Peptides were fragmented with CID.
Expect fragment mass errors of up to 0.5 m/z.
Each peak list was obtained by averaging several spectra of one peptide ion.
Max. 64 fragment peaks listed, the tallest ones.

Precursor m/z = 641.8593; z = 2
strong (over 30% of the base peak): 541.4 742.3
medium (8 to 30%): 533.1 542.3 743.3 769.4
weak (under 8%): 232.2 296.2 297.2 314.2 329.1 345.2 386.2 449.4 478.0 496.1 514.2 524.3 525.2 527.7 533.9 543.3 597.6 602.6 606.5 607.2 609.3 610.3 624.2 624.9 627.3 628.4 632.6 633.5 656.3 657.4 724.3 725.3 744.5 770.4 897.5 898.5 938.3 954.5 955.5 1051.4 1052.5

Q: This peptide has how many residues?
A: It contains 12 residues.

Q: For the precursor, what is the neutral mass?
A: 1281.704 Da, from (m/z − 1.00728) × 2.

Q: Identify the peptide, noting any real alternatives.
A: AEQGKLDPVIGR
Assignment confidence: 99%

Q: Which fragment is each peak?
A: 232.2 -> y2; 345.2 -> y3; 541.4 -> y5; 656.3 -> y6; 769.4 -> y7; 897.5 -> y8; 954.5 -> y9; 386.2 -> b4; 514.2 -> b5; 627.3 -> b6; 742.3 -> b7; 1051.4 -> b10; 524.3 -> y5-NH3; 533.1 -> y10-H2O^2+; 496.1 -> b5-H2O; 609.3 -> b6-H2O; 724.3 -> b7-H2O; 725.3 -> b7-NH3; 542.3 -> y5 isotope; 628.4 -> b6 isotope; 657.4 -> y6 isotope; 743.3 -> b7 isotope; 770.4 -> y7 isotope; 898.5 -> y8 isotope; 955.5 -> y9 isotope; 1052.5 -> b10 isotope

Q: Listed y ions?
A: y2, y3, y5, y6, y7, y8 and y9.

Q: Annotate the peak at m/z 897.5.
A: The peak at m/z 897.5 belongs to y8, i.e. the last 8 residues (KLDPVIGR), charge 1+.

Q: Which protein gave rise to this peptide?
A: Chaperone protein ClpB (clpB, P63284), residues 172 to 183.

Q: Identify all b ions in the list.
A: b4, b5, b6, b7 and b10.